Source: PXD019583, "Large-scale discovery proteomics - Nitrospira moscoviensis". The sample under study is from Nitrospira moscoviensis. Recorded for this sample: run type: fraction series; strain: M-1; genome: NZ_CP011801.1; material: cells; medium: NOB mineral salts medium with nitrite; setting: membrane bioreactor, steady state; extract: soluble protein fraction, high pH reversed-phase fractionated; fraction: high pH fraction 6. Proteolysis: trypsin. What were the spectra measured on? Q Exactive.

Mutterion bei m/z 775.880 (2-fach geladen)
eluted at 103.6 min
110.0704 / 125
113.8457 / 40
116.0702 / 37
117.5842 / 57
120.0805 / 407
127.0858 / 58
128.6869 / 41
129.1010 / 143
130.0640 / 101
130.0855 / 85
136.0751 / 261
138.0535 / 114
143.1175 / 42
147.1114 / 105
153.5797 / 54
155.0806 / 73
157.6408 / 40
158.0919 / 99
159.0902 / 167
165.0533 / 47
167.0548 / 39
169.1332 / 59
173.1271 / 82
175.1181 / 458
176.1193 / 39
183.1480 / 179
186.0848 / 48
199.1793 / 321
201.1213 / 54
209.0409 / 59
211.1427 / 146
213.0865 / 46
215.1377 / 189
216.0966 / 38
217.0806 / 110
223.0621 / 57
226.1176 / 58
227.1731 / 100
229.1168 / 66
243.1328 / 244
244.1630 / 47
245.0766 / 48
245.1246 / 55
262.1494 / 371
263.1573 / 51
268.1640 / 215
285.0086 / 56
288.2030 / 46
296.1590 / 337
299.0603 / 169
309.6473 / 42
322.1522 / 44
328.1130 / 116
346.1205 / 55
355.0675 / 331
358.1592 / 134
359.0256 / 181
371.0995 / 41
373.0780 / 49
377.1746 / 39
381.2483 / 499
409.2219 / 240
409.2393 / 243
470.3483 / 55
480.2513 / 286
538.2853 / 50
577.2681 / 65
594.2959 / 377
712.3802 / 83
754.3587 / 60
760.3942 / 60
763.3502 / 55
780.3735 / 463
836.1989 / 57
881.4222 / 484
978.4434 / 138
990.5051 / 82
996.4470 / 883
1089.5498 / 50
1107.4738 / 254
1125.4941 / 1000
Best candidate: QALIEDTWNAFSR, 99%
Mods: none
Chemical formula: C69H103N19O22
Theoretical neutral mass: 1549.7525 Da
Cleavages seen: 8 of 12
Species: Nitrospira moscoviensis
Observed mass: 1549.745 Da
Order taken from the database: Q1-I4, A10-F11
Annotation: 175.1181 (y1), 262.1494 (y2), 480.2513 (y4), 594.2959 (y5), 780.3735 (y6), 881.4222 (y7), 996.4470 (y8), 1125.4941 (y9), 158.0919 (y1-NH3), 245.1246 (y2-NH3), 577.2681 (y5-NH3), 763.3502 (y6-NH3), 978.4434 (y8-H2O), 1107.4738 (y9-H2O), 296.1590 (b3-NH3), 409.2393 (b4-NH3), 538.2853 (b5-NH3), 754.3587 (b7-NH3), 186.0848 (int(NA)), 199.1793 (int(LI-CO)), 215.1377 (int(IE-CO)), 217.0806 (int(DT)), 227.1731 (int(LI)), 243.1328 (int(IE)), 245.0766 (int(ED)), 328.1130 (int(EDT-H2O)), 346.1205 (int(EDT)), 358.1592 (int(IED)), 120.0805 (F immonium), 159.0902 (W immonium), 176.1193 (y1 isotope)